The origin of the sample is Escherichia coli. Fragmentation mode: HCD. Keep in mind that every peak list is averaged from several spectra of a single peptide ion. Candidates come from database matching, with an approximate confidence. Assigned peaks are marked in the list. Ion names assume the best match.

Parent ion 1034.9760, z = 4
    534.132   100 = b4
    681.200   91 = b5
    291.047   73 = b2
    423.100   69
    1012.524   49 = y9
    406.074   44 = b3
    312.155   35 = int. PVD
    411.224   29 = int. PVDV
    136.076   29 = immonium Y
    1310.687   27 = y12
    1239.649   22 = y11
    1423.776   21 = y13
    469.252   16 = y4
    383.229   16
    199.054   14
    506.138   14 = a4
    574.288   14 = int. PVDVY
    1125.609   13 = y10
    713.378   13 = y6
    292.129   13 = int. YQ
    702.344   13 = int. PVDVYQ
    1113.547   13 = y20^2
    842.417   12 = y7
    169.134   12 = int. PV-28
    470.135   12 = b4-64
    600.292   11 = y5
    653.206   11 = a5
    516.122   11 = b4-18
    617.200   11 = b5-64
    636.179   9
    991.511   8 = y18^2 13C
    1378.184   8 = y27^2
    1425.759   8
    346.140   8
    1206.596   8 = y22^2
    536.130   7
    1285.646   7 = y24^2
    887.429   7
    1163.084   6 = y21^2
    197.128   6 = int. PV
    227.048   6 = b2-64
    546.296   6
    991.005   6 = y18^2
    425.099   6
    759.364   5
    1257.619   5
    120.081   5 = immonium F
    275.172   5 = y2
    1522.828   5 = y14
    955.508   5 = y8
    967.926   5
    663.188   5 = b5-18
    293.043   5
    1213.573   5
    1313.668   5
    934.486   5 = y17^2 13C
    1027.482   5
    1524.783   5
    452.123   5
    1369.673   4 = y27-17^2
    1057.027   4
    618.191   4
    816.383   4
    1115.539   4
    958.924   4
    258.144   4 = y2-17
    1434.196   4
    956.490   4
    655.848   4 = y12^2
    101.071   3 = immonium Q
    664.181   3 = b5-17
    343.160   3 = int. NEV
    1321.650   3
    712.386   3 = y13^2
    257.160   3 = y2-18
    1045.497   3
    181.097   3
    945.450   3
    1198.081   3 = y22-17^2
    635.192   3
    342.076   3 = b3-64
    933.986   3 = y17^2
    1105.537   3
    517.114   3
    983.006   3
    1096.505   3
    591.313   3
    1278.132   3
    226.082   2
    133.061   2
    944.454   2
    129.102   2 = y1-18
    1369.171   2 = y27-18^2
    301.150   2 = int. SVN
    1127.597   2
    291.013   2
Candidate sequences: {"C(pyrocam)M(ox)DQFPVDVYQGGAGTSVNMNTNEVLANIGLELMGHQK": "99%"}
Modifications: cyclised carbamidomethylation on C1 and oxidation on M2
Explained intensity: 76%
Backbone bonds with an ion: 23 of 37
Protein match: Aspartate ammonia-lyase (aspA, P0AC38)
Residues: 89-126
Protein's organism: Escherichia coli
Residues whose order the peaks leave open: C1-M2, P6-Q11, G12-A14, G15-T16, N19-M20, T22-E24, G35-H36, Q37-K38